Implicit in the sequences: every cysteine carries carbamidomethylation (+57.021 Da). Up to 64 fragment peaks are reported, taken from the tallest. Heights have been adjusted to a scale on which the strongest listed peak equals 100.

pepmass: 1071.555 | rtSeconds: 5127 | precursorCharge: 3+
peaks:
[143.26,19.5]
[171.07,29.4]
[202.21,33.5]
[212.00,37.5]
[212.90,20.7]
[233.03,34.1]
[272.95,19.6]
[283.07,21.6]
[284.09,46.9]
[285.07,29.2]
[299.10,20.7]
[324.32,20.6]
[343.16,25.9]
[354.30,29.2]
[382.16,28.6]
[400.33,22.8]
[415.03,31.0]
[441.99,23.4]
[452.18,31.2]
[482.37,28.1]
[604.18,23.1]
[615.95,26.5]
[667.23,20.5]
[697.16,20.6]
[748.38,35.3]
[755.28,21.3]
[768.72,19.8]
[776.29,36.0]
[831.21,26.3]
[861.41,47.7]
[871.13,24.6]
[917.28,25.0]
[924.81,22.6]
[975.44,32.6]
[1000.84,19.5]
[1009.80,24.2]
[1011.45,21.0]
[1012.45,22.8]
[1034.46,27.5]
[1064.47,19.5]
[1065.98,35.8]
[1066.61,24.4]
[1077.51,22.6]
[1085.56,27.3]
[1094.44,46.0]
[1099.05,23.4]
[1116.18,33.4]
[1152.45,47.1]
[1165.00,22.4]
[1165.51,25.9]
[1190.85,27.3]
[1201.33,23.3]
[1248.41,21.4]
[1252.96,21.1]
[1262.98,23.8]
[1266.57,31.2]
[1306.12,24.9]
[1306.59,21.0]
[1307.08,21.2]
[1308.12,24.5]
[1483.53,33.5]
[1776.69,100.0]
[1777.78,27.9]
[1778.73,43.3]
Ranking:
- GIQTSDPNAVVIGLAPEHFNYQILNQAFR | 99%
Chemical formula: C145H222N40O43; Explained intensity: 30%; Bonds covered: 12 of 28; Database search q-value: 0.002; Stretches of unproven order: G1-I2, T4-D6, P7-A9, G13-L14, P16-F19, Y21-Q22, L24-R29
Interpreted peaks:
b2: 171.07
b3: 299.10
b4-H2O: 382.16
y6: 748.38
y7: 861.41
y23(3+): 871.13
y15(2+): 924.81
y17(2+): 1009.80
b11-H2O: 1064.47
y18(2+): 1065.98
y9: 1152.45
y20(2+): 1165.51
y10: 1266.57
y23(2+): 1306.12
y14: 1776.69
y14 iso1: 1777.78

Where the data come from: Enzyme used for proteolysis: trypsin. Precursors were fragmented using HCD. Fragment masses are of low resolution, good to about 0.5 m/z.